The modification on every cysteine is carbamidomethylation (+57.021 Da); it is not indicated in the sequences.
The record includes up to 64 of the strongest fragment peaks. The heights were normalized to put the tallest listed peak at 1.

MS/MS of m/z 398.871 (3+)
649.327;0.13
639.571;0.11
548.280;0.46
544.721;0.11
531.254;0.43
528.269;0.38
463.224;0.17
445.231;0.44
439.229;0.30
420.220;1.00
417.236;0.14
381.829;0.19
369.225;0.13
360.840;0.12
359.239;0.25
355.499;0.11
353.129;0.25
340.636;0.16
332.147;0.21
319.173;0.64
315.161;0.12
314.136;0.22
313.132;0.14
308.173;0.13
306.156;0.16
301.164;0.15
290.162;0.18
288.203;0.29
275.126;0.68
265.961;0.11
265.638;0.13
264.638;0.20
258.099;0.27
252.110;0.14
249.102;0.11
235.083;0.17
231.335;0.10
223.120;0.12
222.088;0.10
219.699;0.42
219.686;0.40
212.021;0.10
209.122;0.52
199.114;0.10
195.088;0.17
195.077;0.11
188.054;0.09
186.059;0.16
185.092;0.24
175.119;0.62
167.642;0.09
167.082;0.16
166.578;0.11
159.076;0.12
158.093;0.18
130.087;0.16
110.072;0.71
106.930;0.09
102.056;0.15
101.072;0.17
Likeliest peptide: HHGLTTQTGSR (very high, 99%)
Modifications: none; Intensity explained: 54%; Bond coverage: 8 of 10; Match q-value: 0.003; From protein: Filaggrin-2 (FLG2, Q5D862); Residues: 1709-1719; Taxon: Homo sapiens; Measured neutral mass: 1193.591 Da
Fragment matches:
immonium Q	101.07
immonium H	110.07
y1-NH3	158.09
internal-TG	159.08
b3^2+	166.58
y1	175.12
internal-HG	195.09
b4^2+	223.12
b5-H2O^2+	264.64
y5-H2O^2+	265.64
b2	275.13
y3-H2O	301.16
internal-HGL	308.17
b3-H2O	314.14
b6-H2O^2+	315.16
y3	319.17
b3	332.15
a4	417.24
y4	420.22
b4	445.23
b5-H2O	528.27
y5-NH3	531.25
y5	548.28
y6	649.33

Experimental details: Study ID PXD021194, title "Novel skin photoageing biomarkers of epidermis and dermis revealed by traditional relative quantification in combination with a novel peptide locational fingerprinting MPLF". Sampled organism(s): Homo sapiens. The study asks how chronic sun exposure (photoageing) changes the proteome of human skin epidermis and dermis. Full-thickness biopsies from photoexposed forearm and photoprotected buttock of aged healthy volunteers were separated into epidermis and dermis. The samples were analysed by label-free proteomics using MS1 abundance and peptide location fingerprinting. Sample conditions: material: skin epidermis. Digestion: trypsin. How were the spectra acquired? On Q Exactive, using HCD.